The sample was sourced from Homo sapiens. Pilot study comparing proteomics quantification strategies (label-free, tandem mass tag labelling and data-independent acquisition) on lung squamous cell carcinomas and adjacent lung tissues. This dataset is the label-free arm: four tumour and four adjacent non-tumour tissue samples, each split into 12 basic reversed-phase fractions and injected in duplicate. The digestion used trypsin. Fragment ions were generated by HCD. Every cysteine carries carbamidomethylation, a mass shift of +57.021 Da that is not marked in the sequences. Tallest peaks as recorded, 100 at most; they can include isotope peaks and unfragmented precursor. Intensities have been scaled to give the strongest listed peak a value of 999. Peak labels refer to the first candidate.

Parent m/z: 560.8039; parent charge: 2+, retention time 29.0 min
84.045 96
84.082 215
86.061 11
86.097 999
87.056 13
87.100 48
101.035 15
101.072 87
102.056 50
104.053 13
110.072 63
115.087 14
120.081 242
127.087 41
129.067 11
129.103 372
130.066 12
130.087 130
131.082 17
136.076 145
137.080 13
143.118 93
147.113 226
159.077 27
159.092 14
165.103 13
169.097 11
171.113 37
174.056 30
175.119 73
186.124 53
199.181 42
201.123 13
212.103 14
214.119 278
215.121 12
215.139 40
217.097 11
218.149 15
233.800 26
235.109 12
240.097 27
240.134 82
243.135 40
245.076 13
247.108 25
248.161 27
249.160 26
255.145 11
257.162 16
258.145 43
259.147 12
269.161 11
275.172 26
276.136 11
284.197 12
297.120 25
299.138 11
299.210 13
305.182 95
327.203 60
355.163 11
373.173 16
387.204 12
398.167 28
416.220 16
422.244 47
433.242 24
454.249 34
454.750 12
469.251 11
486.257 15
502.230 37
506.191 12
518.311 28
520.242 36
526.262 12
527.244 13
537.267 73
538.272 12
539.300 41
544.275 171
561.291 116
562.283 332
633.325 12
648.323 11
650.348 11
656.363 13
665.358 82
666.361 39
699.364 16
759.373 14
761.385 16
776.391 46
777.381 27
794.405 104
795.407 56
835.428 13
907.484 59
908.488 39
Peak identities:
84.045 → imm E-H2O
84.082 → imm K-NH3
86.097 → imm L/I
87.100 → imm L/I 13C
101.035 → b1
101.072 → imm Q
102.056 → imm E
120.081 → imm F
129.103 → y1-H2O
130.087 → y1-NH3
147.113 → y1
186.124 → a2
214.119 → b2
215.121 → b2 13C
215.139 → int. LE-CO
243.135 → int. LE
257.162 → y2-H2O
258.145 → y2-NH3
259.147 → y2-NH3 13C
275.172 → y2
276.136 → int. FQ
299.210 → a3
327.203 → b3
355.163 → int. EKD-H2O
373.173 → int. EKD
422.244 → y3
454.249 → y7^2
454.750 → y7^2 13C
486.257 → int. LEKD
520.242 → y4-NH3
537.267 → y4
538.272 → y4 13C
665.358 → y5
666.361 → y5 13C
699.364 → b6
776.391 → y6-H2O
777.381 → y6-NH3
794.405 → y6
795.407 → y6 13C
907.484 → y7
908.488 → y7 13C
Candidates, best first:
* [Carbamyl]-GLLEKDFQK [very strong, 99%]
Formula: C50H81N13O16; Monoisotopic mass: 1119.5924 Da; Explained intensity: 65%; Cleavages seen: 8 of 8; Species: Homo sapiens; Measured neutral mass: 1119.593 Da; Stretches of unproven order: none